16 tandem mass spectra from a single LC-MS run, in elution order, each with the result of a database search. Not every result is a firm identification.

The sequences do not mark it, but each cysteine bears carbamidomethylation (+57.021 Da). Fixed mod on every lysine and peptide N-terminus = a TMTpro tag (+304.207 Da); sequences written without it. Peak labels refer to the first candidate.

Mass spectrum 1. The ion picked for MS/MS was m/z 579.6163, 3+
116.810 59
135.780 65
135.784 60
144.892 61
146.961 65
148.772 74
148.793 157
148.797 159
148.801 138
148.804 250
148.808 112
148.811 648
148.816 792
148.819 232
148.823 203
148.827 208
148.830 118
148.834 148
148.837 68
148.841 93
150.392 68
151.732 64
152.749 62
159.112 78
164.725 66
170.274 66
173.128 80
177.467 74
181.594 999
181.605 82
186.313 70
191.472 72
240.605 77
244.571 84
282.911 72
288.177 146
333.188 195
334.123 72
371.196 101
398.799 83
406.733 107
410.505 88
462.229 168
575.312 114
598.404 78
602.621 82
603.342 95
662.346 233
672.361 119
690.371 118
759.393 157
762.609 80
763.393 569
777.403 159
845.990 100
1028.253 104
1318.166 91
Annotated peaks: 333.188 (y3) | 462.229 (y4) | 575.312 (y5) | 662.346 (y6) | 763.393 (y7) | 603.342 (b4-H3PO4) | 690.371 (b5-H3PO4) | 777.403 (b6-H3PO4)
Assignment: TAS(+79.97)GSSVTSLEGTR
ID confidence: very low, 35%
Not ruled out: T(+79.97)ASGSSVTSLEGTR - very low, 25%; TASGS(+79.97)SVTSLEGTR - very low, 20%; TASGSS(+79.97)VTSLEGTR - very low, 10%

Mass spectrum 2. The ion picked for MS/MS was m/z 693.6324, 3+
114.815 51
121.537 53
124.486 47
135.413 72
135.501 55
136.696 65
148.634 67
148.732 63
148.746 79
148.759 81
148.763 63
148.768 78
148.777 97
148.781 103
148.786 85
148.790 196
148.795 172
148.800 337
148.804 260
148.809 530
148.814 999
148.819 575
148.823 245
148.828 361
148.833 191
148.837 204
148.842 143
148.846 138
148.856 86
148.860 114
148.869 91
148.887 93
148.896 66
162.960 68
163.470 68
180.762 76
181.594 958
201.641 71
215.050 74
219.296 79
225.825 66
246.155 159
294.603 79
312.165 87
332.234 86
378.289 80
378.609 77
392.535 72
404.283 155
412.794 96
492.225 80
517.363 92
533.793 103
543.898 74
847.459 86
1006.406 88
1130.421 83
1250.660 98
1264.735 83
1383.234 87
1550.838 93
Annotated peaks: 246.155 (y2) | 492.225 (y4) | 404.283 (b1) | 517.363 (b2)
Assignment: VIENT(+79.97)DGSEEEMDAR
ID confidence: low, 55%
Not ruled out: VIENTDGS(+79.97)EEEMDAR - very low, 35%

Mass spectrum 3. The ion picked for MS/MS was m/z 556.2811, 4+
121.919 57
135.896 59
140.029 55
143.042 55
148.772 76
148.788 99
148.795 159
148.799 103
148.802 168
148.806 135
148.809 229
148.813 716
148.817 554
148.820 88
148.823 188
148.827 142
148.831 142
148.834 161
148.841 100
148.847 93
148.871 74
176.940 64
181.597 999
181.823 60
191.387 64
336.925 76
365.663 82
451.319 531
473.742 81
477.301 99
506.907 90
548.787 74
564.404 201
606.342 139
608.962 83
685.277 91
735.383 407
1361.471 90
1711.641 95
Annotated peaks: 451.319 (y1) | 564.404 (y2) | 477.301 (b2) | 606.342 (b3) | 735.383 (b4)
Assignment: ATEEPS(+79.97)GTGSDELIK
ID confidence: low, 40%
Not ruled out: ATEEPSGTGS(+79.97)DELIK - very low, 30%; ATEEPSGT(+79.97)GSDELIK - very low, 20%

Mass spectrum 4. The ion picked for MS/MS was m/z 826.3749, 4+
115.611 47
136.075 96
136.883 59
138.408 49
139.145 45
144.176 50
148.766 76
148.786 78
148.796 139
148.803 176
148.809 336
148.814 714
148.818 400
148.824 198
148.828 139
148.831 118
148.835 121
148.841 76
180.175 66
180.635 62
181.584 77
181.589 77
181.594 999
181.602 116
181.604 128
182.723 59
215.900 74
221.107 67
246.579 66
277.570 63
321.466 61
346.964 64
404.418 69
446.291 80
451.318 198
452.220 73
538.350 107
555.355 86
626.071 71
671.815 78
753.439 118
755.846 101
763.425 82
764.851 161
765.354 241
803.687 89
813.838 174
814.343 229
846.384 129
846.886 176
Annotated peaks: 451.318 (y1) | 538.350 (y2) | 753.439 (y5) | 555.355 (b2) | 813.838 (b11++) | 671.815 (b9-H3PO4++) | 764.851 (b11-H3PO4++) | 846.384 (b12-H3PO4++) | 136.075 (Y immonium) | 765.354 (b11-H3PO4++ isotope) | 814.343 (b11++ isotope) | 846.886 (b12-H3PO4++ isotope)
Assignment: IHNLS(+79.97)ESDCGEYVCEVSGEGGTSK
ID confidence: low, 50%
Not ruled out: IHNLSES(+79.97)DCGEYVCEVSGEGGTSK - low, 40%

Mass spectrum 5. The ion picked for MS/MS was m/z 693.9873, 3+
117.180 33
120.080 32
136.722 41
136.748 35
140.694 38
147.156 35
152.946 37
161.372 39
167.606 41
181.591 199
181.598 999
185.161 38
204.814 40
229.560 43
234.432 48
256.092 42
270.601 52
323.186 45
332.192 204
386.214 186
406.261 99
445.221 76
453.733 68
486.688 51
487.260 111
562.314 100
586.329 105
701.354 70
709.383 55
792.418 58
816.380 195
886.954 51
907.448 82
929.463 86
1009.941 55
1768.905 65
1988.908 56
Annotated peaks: 386.214 (y3) | 487.260 (y4) | 586.329 (y5) | 701.354 (y6) | 816.380 (y7) | 929.463 (y8) | 406.261 (b1) | 562.314 (b3-H3PO4) | 709.383 (b4-H3PO4) | 120.080 (F immonium)
Assignment: TSS(+79.97)FTDQLDDVTPNR
ID confidence: low, 45%
Not ruled out: TS(+79.97)SFTDQLDDVTPNR - low, 40%; TSSFT(+79.97)DQLDDVTPNR - very low, 10%

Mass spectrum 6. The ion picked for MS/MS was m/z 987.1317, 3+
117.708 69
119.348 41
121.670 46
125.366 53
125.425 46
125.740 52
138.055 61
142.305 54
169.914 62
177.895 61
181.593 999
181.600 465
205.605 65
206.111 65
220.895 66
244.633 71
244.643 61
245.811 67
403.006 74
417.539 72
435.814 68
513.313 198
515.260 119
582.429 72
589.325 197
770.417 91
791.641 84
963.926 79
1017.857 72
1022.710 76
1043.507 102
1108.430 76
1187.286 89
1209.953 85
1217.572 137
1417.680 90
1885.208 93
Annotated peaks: 513.313 (y4) | 770.417 (y6) | 1043.507 (y9) | 1217.572 (y11) | 1417.680 (y13) | 589.325 (b3-H3PO4)
Assignment: TNS(+79.97)PDLDSQSLSLSSGTDQEPLQR
ID confidence: moderate, 80%
Not ruled out: T(+79.97)NSPDLDSQSLSLSSGTDQEPLQR - very low, 10%

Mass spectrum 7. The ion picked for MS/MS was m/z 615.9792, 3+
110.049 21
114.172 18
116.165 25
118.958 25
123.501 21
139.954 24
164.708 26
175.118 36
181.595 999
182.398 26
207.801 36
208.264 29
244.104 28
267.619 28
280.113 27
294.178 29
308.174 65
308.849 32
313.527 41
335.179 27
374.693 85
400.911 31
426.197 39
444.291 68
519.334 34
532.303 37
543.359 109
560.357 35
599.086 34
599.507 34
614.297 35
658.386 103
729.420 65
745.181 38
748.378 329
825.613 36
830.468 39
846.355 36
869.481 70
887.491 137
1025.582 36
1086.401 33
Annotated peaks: 175.118 (y1) | 444.291 (y4) | 543.359 (y5) | 658.386 (y6) | 729.420 (y7) | 830.468 (y8) | 887.491 (y9) | 846.355 (b5) | 869.481 (y9-H2O) | 532.303 (b3-H3PO4) | 748.378 (b5-H3PO4)
Assignment: SAS(+79.97)TDLGTADVVLGR
ID confidence: low, 60%
Not ruled out: S(+79.97)ASTDLGTADVVLGR - very low, 25%; SAST(+79.97)DLGTADVVLGR - very low, 15%

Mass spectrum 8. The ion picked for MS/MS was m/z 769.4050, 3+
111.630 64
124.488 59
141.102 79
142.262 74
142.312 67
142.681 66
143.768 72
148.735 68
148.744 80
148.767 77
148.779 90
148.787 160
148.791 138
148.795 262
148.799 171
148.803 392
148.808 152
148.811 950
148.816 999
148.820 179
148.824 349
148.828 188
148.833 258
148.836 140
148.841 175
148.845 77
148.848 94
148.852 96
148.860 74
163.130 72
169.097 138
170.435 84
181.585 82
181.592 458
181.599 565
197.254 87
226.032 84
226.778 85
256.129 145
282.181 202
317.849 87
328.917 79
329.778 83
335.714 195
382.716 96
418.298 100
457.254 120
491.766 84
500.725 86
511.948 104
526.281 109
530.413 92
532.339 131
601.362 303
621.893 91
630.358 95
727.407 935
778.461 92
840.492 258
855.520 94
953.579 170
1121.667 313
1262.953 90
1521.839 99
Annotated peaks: 630.358 (y6) | 727.407 (y7) | 840.492 (y8) | 953.579 (y9) | 1121.667 (y11) | 418.298 (b1) | 532.339 (b2) | 601.362 (b3-H3PO4)
Assignment: LNS(+79.97)PTNSSPALLPSAVTPR
ID confidence: high, 85%
Not ruled out: something unlisted - very low, 15%
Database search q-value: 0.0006 | Residues the ladder does not order: S3-S8, P9-A10, S14-R19

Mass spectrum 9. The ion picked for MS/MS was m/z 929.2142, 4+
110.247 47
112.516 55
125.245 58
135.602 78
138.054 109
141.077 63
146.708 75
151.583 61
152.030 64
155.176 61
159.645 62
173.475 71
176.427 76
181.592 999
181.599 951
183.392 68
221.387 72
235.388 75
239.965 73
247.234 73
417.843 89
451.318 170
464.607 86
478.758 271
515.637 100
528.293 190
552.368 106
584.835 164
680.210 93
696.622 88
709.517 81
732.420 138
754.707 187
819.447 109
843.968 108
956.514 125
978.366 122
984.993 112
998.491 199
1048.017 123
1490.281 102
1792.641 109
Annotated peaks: 451.318 (y1) | 552.368 (y2) | 998.491 (y6) | 732.420 (b4) | 819.447 (b5) | 956.514 (b6) | 478.758 (b6++) | 528.293 (b7++) | 584.835 (b8++) | 984.993 (b17++) | 1048.017 (b19-H3PO4++)
Assignment: ALQDSHVIVEGGSGEGQGS(+79.97)PSLLLSDDETK
ID confidence: moderate, 80%
Not ruled out: ALQDSHVIVEGGS(+79.97)GEGQGSPSLLLSDDETK - very low, 5%; something unlisted - very low, 15%

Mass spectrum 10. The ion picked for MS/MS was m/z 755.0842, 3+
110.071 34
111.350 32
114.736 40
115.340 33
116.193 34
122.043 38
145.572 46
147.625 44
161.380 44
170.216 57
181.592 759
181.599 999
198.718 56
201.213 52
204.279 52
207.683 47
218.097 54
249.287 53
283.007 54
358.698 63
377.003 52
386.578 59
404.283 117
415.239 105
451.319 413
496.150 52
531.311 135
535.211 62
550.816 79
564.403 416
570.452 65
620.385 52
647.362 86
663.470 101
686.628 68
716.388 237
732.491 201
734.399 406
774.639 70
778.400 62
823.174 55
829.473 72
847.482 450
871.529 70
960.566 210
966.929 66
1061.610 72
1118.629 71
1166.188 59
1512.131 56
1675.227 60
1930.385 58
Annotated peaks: 451.319 (y1) | 564.403 (y2) | 663.470 (y3) | 404.283 (b1) | 647.362 (b3) | 734.399 (b4) | 847.482 (b5) | 960.566 (b6) | 1061.610 (b7) | 1118.629 (b8) | 732.491 (y4-H3PO4) | 716.388 (b4-H2O) | 829.473 (b5-H2O)
Assignment: VDQSILTGESVS(+79.97)VIK
ID confidence: high, 90%
Not ruled out: VDQSILTGES(+79.97)VSVIK - very low, 5%
Residues the ladder does not order: D2-Q3, E9-S12

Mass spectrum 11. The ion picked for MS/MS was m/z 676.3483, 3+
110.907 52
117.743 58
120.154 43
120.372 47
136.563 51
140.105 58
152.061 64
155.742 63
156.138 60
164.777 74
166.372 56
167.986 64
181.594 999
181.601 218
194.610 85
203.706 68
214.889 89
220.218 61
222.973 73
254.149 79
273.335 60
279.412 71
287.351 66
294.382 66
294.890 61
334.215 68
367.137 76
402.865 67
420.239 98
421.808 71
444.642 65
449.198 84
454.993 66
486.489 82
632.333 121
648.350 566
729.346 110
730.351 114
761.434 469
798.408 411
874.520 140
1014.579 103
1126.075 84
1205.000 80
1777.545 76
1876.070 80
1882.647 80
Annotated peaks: 632.333 (y6) | 420.239 (b1) | 648.350 (b3) | 761.434 (b4) | 874.520 (b5) | 798.408 (y8-H3PO4) | 1014.579 (b7-H2O)
Assignment: DLDLLASVPS(+79.97)PSSVSR
ID confidence: high, 85%
Not ruled out: something unlisted - very low, 15%
Residues the ladder does not order: L2-D3, A6-S10, P11-R16

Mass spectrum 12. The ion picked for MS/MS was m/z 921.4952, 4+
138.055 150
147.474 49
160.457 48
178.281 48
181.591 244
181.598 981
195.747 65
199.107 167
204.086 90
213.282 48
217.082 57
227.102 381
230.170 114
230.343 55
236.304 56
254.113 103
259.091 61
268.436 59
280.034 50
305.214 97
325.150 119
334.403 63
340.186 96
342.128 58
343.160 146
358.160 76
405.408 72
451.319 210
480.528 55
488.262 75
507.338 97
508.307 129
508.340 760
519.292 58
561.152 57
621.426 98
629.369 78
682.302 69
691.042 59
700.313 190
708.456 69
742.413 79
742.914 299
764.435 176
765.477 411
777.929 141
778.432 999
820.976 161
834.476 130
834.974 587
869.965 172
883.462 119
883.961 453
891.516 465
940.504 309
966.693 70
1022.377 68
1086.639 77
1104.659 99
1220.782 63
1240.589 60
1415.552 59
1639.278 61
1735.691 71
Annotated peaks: 451.319 (y1) | 508.340 (y2) | 621.426 (y3) | 708.456 (y4) | 765.477 (y5) | 1104.659 (y8) | 508.307 (b3++) | 629.369 (b5++) | 883.961 (b10++) | 940.504 (b11++) | 1086.639 (y8-H2O) | 742.914 (b8-H3PO4++) | 778.432 (b9-H3PO4++) | 834.974 (b10-H3PO4++) | 891.516 (b11-H3PO4++) | 199.107 (internal PE-CO) | 217.082 (internal ES) | 227.102 (internal PE) | 340.186 (internal PEL) | 342.128 (internal EDP) | 343.160 (internal PSSA) | 358.160 (internal DLE) | 305.214 (tag ion)
Assignment: KYDLESAS(+79.97)AILPSSALEDPELGSLGK
ID confidence: low, 45%
Not ruled out: KYDLES(+79.97)ASAILPSSALEDPELGSLGK - low, 45%

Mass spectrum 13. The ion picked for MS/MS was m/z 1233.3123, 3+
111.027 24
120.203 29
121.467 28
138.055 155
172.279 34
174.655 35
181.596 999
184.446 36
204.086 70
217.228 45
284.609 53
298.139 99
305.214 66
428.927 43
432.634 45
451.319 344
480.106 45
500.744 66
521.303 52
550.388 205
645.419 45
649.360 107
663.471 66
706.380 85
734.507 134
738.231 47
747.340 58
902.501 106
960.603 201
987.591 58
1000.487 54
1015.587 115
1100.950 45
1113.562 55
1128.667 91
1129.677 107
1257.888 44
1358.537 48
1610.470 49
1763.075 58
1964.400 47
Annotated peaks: 451.319 (y1) | 550.388 (y2) | 663.471 (y3) | 734.507 (y4) | 960.603 (y6) | 747.340 (b3) | 1000.487 (b6) | 1113.562 (b7) | 521.303 (b2-H3PO4) | 649.360 (b3-H3PO4) | 706.380 (b4-H3PO4) | 902.501 (b6-H3PO4) | 1015.587 (b7-H3PO4) | 1128.667 (b8-H3PO4) | 298.139 (internal PEA) | 305.214 (tag ion) | 1129.677 (b8-H3PO4 isotope)
Assignment: S(+79.97)FQGPVLIGSAQGGVNIEDVAAENPEAIVK
ID confidence: high, 90%
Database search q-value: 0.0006 | Residues the ladder does not order: S1-Q3, G4-V6, I8-N24, P25-E26

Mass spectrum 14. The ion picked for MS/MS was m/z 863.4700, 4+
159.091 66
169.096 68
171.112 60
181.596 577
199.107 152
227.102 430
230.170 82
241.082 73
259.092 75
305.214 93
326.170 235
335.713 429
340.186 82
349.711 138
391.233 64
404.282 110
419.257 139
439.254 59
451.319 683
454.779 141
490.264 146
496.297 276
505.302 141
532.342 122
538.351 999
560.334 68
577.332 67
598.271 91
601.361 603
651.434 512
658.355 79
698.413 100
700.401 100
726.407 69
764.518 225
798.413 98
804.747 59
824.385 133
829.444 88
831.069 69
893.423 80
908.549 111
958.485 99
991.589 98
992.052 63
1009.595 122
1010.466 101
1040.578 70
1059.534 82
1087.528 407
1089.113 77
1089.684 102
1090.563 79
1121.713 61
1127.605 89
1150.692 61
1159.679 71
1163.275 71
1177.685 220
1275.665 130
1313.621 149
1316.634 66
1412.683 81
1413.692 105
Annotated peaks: 451.319 (y1) | 538.351 (y2) | 651.434 (y3) | 764.518 (y4) | 1089.684 (y7) | 419.257 (b1) | 532.342 (b2) | 1275.665 (b9) | 601.361 (b3-H3PO4) | 698.413 (b4-H3PO4) | 908.549 (b6-H3PO4) | 1009.595 (b7-H3PO4) | 1177.685 (b9-H3PO4) | 326.170 (internal PEV) | 340.186 (internal PLE) | 439.254 (internal PEVL) | 490.264 (internal PPPPT) | 577.332 (internal PPLTPA) | 598.271 (internal PLEEE) | 305.214 (tag ion)
Assignment: NLS(+79.97)PPLTPAPPPPTPLEEEPEVLLSK
ID confidence: high, 90%
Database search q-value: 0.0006 | Residues the ladder does not order: S3-A9, P10-E19, P20-V22

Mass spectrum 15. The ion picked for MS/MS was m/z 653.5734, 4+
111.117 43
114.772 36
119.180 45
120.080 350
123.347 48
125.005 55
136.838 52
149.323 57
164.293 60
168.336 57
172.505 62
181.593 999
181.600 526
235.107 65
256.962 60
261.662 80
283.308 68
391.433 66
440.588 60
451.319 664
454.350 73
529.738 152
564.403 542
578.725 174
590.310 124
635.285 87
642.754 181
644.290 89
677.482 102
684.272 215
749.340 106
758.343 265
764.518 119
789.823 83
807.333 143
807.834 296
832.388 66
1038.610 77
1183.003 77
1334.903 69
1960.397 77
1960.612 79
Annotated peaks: 451.319 (y1) | 564.403 (y2) | 677.482 (y3) | 764.518 (y4) | 578.725 (b7++) | 642.754 (b9++) | 807.333 (b12++) | 590.310 (b3-H3PO4) | 529.738 (b7-H3PO4++) | 644.290 (b10-H3PO4++) | 684.272 (b10-H2O++) | 758.343 (b12-H3PO4++) | 235.107 (internal FS) | 120.080 (F immonium)
Assignment: T(+79.97)SDSHEDAGTLDFSSLLK
ID confidence: low, 40%
Not ruled out: TS(+79.97)DSHEDAGTLDFSSLLK - low, 40%; TSDS(+79.97)HEDAGTLDFSSLLK - very low, 20%

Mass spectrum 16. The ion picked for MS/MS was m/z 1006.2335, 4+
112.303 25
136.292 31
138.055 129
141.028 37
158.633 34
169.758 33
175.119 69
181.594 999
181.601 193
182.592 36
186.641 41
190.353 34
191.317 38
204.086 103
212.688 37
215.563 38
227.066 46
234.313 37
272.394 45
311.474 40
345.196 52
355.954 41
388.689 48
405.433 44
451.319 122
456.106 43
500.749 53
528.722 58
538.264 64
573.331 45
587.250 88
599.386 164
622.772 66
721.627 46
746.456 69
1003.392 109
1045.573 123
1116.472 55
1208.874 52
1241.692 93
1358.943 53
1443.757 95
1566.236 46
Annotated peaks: 175.119 (y1) | 599.386 (y5) | 746.456 (y6) | 1045.573 (y9) | 1241.692 (y11) | 1443.757 (y13) | 1003.392 (b6) | 1116.472 (b7)
Assignment: ADS(+79.97)SEELGAAAETLETQSGSFLDSPVGNQFPTLIR
ID confidence: very low, 35%
Not ruled out: ADSS(+79.97)EELGAAAETLETQSGSFLDSPVGNQFPTLIR - very low, 25%; something unlisted - low, 40%

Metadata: The sample comes from Mus musculus. Sample conditions: strain: Collaborative Cross strains (mixed in multiplex); material: heart; treatment: fasted 6 hours; extract: Fe-NTA phosphopeptide enrichment; multiplexed samples: male and female mice of 58 Collaborative Cross strains plus pooled reference. Proteins were proteolysed with trypsin. Fragmentation was carried out by HCD.